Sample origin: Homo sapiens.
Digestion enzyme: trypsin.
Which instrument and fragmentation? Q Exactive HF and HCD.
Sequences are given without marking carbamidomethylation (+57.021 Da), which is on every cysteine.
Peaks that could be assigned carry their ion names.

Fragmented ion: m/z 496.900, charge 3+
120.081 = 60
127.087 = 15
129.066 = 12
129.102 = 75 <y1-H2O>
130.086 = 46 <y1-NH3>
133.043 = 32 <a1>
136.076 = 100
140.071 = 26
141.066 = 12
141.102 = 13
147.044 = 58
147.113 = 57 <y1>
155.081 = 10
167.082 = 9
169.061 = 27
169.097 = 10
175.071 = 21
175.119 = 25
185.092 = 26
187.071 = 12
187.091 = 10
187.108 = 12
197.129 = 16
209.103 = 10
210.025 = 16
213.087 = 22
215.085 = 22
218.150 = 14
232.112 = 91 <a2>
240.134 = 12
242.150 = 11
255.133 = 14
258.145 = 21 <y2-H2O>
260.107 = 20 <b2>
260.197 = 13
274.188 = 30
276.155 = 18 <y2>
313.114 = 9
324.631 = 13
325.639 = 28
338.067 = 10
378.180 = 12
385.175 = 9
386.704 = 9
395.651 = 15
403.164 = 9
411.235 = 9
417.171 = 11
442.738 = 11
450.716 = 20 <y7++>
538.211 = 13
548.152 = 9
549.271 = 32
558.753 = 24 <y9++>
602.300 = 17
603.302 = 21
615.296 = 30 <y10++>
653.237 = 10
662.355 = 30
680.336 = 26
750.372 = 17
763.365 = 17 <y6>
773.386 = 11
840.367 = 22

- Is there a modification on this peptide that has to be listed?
  Modifications to report: none.

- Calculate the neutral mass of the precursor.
  Mass (neutral) 1487.678 Da, computed as (m/z − 1.00728) × 3.

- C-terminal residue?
  Lysine, K.

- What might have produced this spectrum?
  CVISEHMQVEEK [secure]